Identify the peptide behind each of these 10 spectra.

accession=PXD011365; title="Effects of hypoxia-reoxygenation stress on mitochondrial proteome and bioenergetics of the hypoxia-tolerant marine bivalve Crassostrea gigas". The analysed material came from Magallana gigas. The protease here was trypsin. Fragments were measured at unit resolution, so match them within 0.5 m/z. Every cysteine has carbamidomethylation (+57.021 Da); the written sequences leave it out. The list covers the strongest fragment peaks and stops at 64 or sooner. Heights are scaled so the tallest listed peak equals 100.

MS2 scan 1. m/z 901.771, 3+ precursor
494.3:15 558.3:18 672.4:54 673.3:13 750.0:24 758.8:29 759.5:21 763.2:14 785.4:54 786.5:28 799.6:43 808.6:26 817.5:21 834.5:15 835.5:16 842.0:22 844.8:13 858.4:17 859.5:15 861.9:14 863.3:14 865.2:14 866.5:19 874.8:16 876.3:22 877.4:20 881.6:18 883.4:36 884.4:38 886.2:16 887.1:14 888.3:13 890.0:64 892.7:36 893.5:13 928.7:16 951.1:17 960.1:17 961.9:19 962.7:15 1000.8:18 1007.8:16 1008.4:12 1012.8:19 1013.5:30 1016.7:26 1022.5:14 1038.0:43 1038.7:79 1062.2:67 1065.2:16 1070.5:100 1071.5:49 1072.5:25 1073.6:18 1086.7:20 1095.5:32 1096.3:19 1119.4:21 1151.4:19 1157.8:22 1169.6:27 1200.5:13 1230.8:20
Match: ENCEFTLKPVSQTVGDLLNYM[Oxidation]TK (confidence 99%)
Bonds covered: 9 of 22
Explained peaks: y4 558.3, y5 672.4, y6 785.4, y8 1013.5, y9 1070.5, y10 1169.6, y18^2+ 1012.8, y21^2+ 1230.8, b8 1022.5, b14^2+ 817.5, b17^2+ 960.1, b18^2+ 1016.7, b10-H2O 1200.5, b17-H2O^2+ 951.1, y5 isotope 673.3, y6 isotope 786.5, y9 isotope 1071.5

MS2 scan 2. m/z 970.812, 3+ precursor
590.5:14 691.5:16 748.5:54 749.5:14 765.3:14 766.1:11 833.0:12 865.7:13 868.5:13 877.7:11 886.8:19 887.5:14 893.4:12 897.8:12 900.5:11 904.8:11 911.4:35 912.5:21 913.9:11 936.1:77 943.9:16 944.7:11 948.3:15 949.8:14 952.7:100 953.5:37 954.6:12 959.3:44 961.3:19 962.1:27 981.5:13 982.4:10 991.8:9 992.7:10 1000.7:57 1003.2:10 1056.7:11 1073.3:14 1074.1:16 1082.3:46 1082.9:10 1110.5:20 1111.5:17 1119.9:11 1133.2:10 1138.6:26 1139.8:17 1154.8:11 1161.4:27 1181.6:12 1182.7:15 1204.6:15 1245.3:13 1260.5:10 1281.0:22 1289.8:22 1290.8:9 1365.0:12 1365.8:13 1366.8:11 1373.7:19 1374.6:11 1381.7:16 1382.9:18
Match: DIQNHLFIEAGQYNENLYGTSVASVK (confidence 99%)
Bonds covered: 12 of 25
Explained peaks: y6 590.5, y8 748.5, y9 911.4, y11 1138.6, y13 1381.7, y16^2+ 865.7, b7 868.5, b8 981.5, b10 1181.6, b13^2+ 765.3, b16^2+ 943.9, b17^2+ 1000.7, b18^2+ 1082.3, b21^2+ 1204.6, b23^2+ 1289.8, b25^2+ 1382.9, y13^2+ or y7 691.5, b9 or b19^2+ 1110.5, y8 isotope 749.5, y9 isotope 912.5, b8 isotope 982.4, y11 isotope 1139.8

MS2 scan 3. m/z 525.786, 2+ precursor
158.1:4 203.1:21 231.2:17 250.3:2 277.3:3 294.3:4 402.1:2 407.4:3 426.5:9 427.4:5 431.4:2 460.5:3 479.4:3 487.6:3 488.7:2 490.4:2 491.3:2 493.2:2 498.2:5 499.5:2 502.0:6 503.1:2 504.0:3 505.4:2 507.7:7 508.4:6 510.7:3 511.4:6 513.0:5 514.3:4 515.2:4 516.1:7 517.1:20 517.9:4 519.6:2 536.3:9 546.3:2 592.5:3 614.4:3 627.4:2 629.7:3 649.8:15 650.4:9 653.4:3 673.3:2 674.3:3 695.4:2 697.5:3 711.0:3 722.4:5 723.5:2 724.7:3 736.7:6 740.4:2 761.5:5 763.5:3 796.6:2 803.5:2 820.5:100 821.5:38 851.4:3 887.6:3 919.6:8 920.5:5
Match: MVGNLEIFK (confidence 99%)
Bonds covered: 7 of 8
Explained peaks: y2 294.3, y3 407.4, y4 536.3, y6 763.5, y7 820.5, y8 919.6, b2 231.2, b4 402.1, b5 515.2, y7-NH3 803.5, b5-NH3 498.2, b6-NH3 627.4, b7-NH3 740.4, a2 203.1, precursor-H2O^2+ 517.1, y7 isotope 821.5, y8 isotope 920.5

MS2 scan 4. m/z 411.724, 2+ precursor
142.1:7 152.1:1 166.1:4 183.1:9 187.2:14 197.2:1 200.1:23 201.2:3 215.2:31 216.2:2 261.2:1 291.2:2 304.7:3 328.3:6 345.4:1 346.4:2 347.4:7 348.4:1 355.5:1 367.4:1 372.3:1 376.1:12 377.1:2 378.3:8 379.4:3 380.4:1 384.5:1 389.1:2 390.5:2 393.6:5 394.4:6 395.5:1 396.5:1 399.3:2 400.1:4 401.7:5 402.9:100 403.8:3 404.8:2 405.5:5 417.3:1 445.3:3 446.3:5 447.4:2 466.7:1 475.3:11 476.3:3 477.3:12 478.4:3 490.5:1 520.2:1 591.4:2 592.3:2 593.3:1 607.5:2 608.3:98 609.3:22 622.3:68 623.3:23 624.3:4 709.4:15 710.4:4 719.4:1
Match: ITMVSSGK (confidence 98%)
Bonds covered: 4 of 7
Explained peaks: y4 378.3, y5 477.3, y6 608.3, y6^2+ 304.7, y7 709.4, b2 215.2, b4 445.3, b3-H2O 328.3, a2 or y2-NH3 187.2, precursor-H2O^2+ 402.9, y4 isotope 379.4, y5 isotope 478.4, y6 isotope 609.3, y7 isotope 710.4

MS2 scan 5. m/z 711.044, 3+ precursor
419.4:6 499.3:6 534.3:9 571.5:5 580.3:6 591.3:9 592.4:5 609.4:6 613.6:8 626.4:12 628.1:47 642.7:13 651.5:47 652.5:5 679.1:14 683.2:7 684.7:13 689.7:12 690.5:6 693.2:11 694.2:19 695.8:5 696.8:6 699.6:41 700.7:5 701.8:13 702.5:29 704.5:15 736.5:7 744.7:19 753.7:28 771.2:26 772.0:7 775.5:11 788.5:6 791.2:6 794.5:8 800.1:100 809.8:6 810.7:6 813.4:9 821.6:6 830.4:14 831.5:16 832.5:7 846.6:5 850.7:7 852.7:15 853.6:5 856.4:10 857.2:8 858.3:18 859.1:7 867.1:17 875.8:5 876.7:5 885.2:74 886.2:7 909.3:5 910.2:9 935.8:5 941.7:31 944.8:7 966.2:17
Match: ANNVNIGFPLTNTAITQSQK (confidence 90%)
Bonds covered: 7 of 19
Explained peaks: y5 591.3, y6 704.5, y7 775.5, y12^2+ 651.5, y14^2+ 753.7, y16^2+ 867.1, b6 626.4, b8 830.4, b12^2+ 628.1, b13^2+ 679.1, b15^2+ 771.2, b6-NH3 609.4, b8-NH3 813.4

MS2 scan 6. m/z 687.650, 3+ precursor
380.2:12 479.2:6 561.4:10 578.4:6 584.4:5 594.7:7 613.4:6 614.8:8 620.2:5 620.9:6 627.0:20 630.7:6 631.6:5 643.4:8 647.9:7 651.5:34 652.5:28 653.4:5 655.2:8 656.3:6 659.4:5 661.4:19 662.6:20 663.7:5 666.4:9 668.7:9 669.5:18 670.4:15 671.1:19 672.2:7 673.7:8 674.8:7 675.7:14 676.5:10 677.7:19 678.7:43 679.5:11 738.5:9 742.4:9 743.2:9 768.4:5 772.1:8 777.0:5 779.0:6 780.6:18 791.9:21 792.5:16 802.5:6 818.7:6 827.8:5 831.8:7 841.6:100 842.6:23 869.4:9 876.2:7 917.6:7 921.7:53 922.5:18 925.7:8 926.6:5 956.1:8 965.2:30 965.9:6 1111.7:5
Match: CHPYIENKPIACVVCSN (confidence 99%)
Bonds covered: 7 of 16
Explained peaks: y3 380.2, y4 479.2, y5 578.4, y6 738.5, b10^2+ 627.0, b11^2+ 662.6, b12^2+ 742.4, b13^2+ 791.9, b14^2+ 841.6, b15^2+ 921.7, b16^2+ 965.2

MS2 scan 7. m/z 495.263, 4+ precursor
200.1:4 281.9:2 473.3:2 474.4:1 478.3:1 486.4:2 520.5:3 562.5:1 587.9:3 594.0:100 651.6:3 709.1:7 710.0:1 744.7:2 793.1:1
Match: AKPPPADDFIDIFEKFK (confidence 90%)
Bonds covered: 6 of 16
Explained peaks: y8^2+ 520.5, y9^2+ 594.0, y10^2+ 651.6, y11^2+ 709.1, y12^2+ 744.7, b2 200.1

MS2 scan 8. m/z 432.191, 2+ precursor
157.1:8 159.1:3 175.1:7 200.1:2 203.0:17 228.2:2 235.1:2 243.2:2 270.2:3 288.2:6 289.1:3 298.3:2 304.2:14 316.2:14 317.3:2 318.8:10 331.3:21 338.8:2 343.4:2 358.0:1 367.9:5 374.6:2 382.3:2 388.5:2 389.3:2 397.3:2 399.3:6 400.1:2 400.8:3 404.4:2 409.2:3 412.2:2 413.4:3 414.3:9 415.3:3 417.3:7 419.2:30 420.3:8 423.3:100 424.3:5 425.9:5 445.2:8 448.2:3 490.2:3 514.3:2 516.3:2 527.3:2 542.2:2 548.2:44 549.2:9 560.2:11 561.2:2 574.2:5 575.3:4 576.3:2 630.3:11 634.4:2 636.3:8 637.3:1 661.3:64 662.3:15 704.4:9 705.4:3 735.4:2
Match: SDLEDER (confidence 99%)
Bonds covered: 4 of 6
Explained peaks: y2 304.2, y3 419.2, y4 548.2, y5 661.3, y5^2+ 331.3, b2 203.0, b3 316.2, b4 445.2, b5 560.2, y1-H2O 157.1, b5-H2O 542.2, a3 288.2, precursor-H2O^2+ 423.3, y3 isotope 420.3, y4 isotope 549.2, b5 isotope 561.2, y5 isotope 662.3

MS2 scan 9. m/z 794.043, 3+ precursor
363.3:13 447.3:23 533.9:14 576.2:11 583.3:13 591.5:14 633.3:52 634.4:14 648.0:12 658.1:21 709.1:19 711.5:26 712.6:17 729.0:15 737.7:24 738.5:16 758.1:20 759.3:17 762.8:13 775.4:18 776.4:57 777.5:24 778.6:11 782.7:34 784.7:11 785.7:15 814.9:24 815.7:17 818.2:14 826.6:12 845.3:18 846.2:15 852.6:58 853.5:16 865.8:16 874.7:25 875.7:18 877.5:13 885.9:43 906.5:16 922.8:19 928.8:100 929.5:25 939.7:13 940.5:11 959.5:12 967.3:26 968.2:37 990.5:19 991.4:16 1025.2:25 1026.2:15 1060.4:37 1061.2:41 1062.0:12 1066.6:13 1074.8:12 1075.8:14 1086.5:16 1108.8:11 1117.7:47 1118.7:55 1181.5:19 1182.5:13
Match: KLSPEGVDIFLDCLCGEDANK (confidence 99%)
Bonds covered: 12 of 20
Explained peaks: y4 447.3, y5 576.2, y6 633.3, y8 906.5, y9 1066.6, y9^2+ 533.9, y10 1181.5, y11^2+ 648.0, b7 711.5, b9 939.7, b10 1086.5, b12^2+ 658.1, b15^2+ 874.7, b18^2+ 1025.2, b19^2+ 1060.4, b20^2+ 1117.7, y7-H2O 775.4, y10^2+ or b11-H2O^2+ 591.5, b8 or y14-H2O^2+ 826.6, y6 isotope 634.4, y10 isotope 1182.5

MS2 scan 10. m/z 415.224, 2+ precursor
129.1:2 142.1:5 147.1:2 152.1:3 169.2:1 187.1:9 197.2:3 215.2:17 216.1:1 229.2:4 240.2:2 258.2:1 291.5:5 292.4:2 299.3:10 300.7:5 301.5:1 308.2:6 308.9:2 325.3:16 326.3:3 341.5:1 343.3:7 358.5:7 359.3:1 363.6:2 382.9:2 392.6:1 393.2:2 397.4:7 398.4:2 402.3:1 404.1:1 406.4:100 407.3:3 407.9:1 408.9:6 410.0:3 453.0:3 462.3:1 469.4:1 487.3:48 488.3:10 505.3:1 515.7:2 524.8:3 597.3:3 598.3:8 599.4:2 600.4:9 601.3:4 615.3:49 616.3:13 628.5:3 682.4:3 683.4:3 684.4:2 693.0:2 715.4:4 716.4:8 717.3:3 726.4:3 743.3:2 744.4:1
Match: LTQPQDK (confidence 95%)
Bonds covered: 4 of 6
Explained peaks: y1 147.1, y4 487.3, y5 615.3, y5^2+ 308.2, y6 716.4, b2 215.2, b3 343.3, b6 683.4, y5-H2O 597.3, y5-NH3 598.3, y5-H2O^2+ 299.3, b2-H2O 197.2, b3-H2O 325.3, a2 187.1, precursor-H2O^2+ 406.4, y4 isotope 488.3, y5-NH3 isotope 599.4, y5 isotope 616.3, b6 isotope 684.4, y6 isotope 717.3